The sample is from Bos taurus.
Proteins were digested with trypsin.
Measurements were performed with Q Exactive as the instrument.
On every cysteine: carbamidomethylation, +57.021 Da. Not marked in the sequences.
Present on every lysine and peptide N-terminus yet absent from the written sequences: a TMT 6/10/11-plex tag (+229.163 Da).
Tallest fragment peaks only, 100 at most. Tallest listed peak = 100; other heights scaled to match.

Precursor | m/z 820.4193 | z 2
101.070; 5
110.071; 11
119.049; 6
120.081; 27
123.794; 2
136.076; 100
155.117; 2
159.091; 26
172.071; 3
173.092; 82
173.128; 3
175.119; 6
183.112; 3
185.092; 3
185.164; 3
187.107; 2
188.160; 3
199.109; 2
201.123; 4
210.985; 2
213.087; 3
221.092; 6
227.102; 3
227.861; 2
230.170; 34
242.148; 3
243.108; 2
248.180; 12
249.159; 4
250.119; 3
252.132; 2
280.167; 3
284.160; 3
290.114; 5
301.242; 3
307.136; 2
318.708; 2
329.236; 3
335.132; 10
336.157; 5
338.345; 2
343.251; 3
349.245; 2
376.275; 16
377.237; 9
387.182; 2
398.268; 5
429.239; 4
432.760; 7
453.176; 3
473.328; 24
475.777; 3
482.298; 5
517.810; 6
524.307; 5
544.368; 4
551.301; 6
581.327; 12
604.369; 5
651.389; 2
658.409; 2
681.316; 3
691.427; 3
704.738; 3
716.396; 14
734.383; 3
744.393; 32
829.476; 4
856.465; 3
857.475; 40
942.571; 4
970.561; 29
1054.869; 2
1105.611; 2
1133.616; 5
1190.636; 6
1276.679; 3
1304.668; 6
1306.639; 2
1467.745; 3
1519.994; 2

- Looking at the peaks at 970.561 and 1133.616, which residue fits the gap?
  Gap 163.055: tyrosine (Y), residue mass 163.063.

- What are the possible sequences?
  {"FFGYLLYGNYPG": "high, 99%"}

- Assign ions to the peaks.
  173.09 (y2); 336.16 (y3); 377.24 (b1); 524.31 (b2); 581.33 (b3); 744.39 (b4); 857.48 (b5); 970.56 (b6); 1133.62 (b7); 1190.64 (b8); 1304.67 (b9); 1467.75 (b10); 349.25 (a1); 716.40 (a4); 829.48 (a5); 172.07 (internal GN); 221.09 (internal GY); 335.13 (internal YGN); 120.08 (imm. F); 136.08 (imm. Y); 230.17 (tag ion)

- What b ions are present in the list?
  b1, b2, b3, b4, b5, b6, b7, b8, b9 and b10.

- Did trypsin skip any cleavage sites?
  There are none.